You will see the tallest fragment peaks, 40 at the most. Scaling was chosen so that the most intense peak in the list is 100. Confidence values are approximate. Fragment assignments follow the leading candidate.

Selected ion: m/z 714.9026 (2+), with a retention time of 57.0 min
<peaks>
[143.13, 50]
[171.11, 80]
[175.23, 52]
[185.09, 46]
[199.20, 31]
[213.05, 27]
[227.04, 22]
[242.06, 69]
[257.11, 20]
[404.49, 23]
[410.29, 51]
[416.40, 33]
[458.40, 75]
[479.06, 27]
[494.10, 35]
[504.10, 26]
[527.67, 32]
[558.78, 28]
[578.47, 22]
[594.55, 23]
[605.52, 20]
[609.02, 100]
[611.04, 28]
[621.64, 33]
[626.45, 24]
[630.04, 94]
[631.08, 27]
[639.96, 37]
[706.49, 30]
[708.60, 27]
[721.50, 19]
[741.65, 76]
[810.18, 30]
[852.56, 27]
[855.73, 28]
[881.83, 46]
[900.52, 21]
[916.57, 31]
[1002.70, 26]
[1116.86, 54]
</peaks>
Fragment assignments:
143.13 → a2
171.11 → b2
175.23 → y1
242.06 → b3
410.29 → b5-NH3
416.40 → y3
558.78 → y9 2+
594.55 → y10 2+
626.45 → y5-H2O
630.04 → y11 2+
741.65 → y6
855.73 → y7
1002.70 → y8
1116.86 → y9
Proposed sequence: AVAANFNPLDLKR
Certainty: confident, 99%
Other possibilities: none found
Theoretical neutral mass: 1427.7885 Da | Explained intensity: 44% | Bonds covered: 8 of 12 | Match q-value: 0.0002 | Protein: Chaperonin GroEL (groL, A0AAX3WAC8) | Organism: Methylorubrum extorquens | Neutral mass: 1427.791 Da | Order not fixed by the main ion series: A1-V2, P8-D10, L11-K12

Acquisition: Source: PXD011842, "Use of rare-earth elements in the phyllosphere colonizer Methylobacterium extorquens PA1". The sample comes from Methylorubrum extorquens PA1. The peptides result from digestion with trypsin. Spectra were recorded on Orbitrap Fusion using HCD fragmentation. Fragment m/z values are accurate only to about 0.5.